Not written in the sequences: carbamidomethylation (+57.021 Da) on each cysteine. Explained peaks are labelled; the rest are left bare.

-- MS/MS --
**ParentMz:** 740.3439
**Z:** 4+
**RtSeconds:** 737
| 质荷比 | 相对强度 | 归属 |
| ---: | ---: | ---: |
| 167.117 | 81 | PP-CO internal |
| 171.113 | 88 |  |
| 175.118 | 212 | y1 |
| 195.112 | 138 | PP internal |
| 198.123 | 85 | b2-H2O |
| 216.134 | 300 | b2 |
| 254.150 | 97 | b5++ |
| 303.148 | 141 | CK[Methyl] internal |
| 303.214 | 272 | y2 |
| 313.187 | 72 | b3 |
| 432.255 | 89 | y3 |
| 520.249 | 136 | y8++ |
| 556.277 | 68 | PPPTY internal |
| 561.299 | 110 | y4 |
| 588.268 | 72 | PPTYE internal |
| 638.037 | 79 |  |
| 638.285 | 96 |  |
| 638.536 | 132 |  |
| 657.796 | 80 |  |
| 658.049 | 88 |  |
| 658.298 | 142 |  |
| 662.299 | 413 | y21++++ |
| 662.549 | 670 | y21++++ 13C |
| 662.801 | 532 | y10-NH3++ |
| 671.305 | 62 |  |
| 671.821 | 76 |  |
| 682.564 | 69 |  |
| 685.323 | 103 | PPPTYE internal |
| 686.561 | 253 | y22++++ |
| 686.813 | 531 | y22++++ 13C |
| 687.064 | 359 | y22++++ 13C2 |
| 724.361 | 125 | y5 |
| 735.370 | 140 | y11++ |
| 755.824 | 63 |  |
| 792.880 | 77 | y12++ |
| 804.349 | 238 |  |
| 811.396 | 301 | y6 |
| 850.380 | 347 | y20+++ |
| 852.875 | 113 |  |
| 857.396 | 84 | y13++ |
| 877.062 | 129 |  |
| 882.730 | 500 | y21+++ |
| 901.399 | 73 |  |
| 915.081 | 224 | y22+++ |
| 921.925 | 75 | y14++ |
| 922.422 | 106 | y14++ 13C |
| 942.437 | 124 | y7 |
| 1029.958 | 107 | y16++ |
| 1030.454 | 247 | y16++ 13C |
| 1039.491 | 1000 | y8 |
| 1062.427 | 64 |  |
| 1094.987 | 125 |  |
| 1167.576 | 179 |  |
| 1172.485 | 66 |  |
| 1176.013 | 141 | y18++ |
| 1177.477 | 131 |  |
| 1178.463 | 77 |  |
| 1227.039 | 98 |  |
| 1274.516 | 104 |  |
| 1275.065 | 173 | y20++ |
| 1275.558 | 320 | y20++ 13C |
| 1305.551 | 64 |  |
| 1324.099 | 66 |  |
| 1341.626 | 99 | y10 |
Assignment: SKPPPTYESEEEDKCK[Methyl]PMSYEEKR 65%; SKPPPTYESEEEDK[Methyl]CKPMSYEEKR 30%
Localization is not certain.
Protein match: Bromodomain-containing protein 4 (BRD4, O60885); Organism: Homo sapiens

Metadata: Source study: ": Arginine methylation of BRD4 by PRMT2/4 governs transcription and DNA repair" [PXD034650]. The sample comes from Homo sapiens. Sample conditions: strain: HEK293T; material: Myc-BRD4 immunoprecipitate gel band; genotype: overexpression of Myc-BRD4. Protease used: trypsin. Precursors were fragmented using HCD; instrument: Orbitrap Fusion Lumos.